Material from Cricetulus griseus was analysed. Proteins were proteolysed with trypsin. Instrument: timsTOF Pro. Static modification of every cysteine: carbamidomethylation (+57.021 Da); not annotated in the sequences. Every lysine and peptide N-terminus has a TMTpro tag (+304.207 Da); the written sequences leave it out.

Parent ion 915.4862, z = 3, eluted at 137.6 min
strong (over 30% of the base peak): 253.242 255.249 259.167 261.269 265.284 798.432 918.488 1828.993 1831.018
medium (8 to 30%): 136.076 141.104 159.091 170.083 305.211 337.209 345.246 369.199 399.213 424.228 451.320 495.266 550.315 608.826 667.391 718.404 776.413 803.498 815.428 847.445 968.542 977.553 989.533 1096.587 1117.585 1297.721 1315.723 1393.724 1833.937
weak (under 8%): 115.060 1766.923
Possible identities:
1. IGQSLSSLTCPAEQGIMSEK (confidence 90%)
Modifications: only the fixed ones
Molecular formula: C104[13C]14H200N26[15N]4O39S2
Theoretical neutral mass: 2743.4381 Da
Explained intensity: 14%
Cleavages seen: 9 of 19
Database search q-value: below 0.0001
Observed mass: 2743.437 Da
Interpreted peaks:
* 305.211 = intact tag
* 451.320 = y1
* 667.391 = y3
* 798.432 = y4
* 803.498 = b5
* 968.542 = y6
* 977.553 = b7
* 1096.587 = y7
* 1393.724 = y10
* 1833.937 = b15